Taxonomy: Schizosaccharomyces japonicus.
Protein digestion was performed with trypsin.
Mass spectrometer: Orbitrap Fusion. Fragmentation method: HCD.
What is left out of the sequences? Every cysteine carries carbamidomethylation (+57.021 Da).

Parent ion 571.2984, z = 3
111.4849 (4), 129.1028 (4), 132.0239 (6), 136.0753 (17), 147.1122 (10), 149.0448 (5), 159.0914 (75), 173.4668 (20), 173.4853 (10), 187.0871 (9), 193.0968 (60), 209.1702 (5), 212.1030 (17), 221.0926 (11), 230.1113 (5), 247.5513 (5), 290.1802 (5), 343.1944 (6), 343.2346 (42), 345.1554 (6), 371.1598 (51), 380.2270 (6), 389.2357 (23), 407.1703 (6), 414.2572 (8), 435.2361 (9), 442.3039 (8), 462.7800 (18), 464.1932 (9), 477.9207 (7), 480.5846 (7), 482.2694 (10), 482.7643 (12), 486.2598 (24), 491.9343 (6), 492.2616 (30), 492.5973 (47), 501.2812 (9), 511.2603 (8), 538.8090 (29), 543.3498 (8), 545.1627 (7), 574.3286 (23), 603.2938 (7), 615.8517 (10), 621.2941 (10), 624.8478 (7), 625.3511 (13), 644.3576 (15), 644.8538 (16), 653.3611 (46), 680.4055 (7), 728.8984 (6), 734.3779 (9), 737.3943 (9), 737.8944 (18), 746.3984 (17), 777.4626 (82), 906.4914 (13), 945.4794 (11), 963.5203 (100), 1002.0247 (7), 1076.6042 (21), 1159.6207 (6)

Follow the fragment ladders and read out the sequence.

With a charge of 3+, the precursor at m/z 571.2984 amounts to 1710.873 Da as a neutral molecule.

Stepping through the y ions from the C-terminus, beginning from water plus a proton (19.018):
y1 147.1122: +128.0944 = K
y3 343.2346: +196.1224 = tentatively P + V, order unknown
y4 442.3039: +99.0693 = V
y5 543.3498: +101.0459 = T
y6 680.4055: +137.0557 = H
y7 777.4626: +97.0571 = P
y8 906.4914: +129.0288 = E
y9 963.5203: +57.0289 = G
y10 1076.6042: +113.0839 = L/I
From the last y ion to the intact peptide (MH+): 635.28 = a gap, left open

With a proton (1.007) as the starting point, the b ladder from the N-terminus reads:
b2 221.0926: +220.0853 = tentatively G + Y, order unknown
b3 407.1703: +186.0777 = W
b4 464.1932: +57.0229 = G

Joining the ladders at b 464.1932 and y 1076.6042: 172.09 = tentatively A + T, order unknown

Sequence with mass gaps: {220.0853}WG{172.09}LGEPHTV{196.1224}K. L stands for leucine or isoleucine, which have the same mass.

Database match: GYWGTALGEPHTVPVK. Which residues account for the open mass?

220.0853: GY, 220.085 by calculation
172.09: TA, 172.085 by calculation
196.1224: PV, 196.121 by calculation
Peptide mass: 1710.873 Da (calculated).

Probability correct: 0.99
Fragment matches:
129.1028 → y1-H2O
136.0753 → imm(Y)
147.1122 → y1
159.0914 → imm(W)
193.0968 → a2
212.1030 → internal GTA-H2O
221.0926 → b2
230.1113 → internal GTA
343.1944 → internal GTAL
343.2346 → y3
345.1554 → internal WGT
380.2270 → y7-H2O++
389.2357 → y7++
407.1703 → b3
435.2361 → internal PHTV
442.3039 → y4
464.1932 → b4
482.2694 → y9++
538.8090 → y10++
543.3498 → y5
574.3286 → y11++
615.8517 → y12-H2O++
624.8478 → y12++
644.3576 → y13-H2O++
644.8538 → y13-NH3++
653.3611 → y13++
680.4055 → y6
737.3943 → y14-H2O++
737.8944 → y14-NH3++
746.3984 → y14++
777.4626 → y7
906.4914 → y8
963.5203 → y9
1076.6042 → y10